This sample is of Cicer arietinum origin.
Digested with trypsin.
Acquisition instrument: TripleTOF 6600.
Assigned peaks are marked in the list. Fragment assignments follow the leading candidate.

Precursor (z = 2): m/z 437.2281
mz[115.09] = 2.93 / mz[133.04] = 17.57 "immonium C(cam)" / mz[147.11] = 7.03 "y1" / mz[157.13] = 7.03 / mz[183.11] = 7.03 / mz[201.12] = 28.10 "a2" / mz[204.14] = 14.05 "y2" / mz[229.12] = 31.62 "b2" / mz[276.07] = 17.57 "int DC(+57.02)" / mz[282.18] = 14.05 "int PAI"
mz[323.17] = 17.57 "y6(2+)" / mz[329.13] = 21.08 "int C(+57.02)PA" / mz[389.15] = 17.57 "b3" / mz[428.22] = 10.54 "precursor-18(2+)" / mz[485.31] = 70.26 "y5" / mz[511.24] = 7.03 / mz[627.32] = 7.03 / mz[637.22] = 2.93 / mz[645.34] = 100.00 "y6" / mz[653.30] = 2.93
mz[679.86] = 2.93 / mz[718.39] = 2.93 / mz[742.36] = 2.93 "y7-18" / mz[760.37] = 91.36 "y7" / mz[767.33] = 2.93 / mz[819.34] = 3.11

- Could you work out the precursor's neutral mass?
  It comes to 872.442 Da, via (m/z − 1.00728) × 2.

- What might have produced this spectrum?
  LDC(+57.02)PAIGK (near certain, 99%)

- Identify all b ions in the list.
  b2 and b3.